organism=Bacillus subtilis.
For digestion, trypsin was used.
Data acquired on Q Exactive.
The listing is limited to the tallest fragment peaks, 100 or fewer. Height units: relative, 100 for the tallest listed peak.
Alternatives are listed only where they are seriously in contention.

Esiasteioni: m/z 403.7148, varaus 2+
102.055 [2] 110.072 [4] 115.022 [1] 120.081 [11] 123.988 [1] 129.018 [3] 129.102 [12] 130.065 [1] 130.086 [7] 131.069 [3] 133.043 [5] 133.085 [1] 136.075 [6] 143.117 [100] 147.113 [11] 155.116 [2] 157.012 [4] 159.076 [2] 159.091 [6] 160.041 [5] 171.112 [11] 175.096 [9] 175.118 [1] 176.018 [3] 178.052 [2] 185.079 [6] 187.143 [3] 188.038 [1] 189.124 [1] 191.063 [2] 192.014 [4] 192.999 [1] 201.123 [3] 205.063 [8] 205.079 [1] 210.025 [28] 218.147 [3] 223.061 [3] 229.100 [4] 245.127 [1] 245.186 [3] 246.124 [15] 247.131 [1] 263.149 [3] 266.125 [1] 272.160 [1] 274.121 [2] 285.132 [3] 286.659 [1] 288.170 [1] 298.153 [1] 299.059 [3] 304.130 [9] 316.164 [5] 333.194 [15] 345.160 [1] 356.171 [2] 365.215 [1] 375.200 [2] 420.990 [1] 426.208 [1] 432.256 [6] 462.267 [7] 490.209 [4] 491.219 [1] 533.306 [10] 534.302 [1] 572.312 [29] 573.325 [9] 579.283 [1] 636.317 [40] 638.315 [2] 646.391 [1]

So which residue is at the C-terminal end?
Lysine (K)

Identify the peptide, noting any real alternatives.
GIGM[Oxidation]VWK, confident, 98%

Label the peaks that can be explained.
129.102 = y1-H2O, 130.086 = y1-NH3, 143.117 = a2, 147.113 = y1, 159.091 = immonium W, 171.112 = b2, 205.063 = int. GM[Oxidation], 304.130 = int. GM[Oxidation]V, 316.164 = y2-NH3, 333.194 = y2, 375.200 = y6^2, 432.256 = y3, 490.209 = int. GM[Oxidation]VW, 636.317 = y5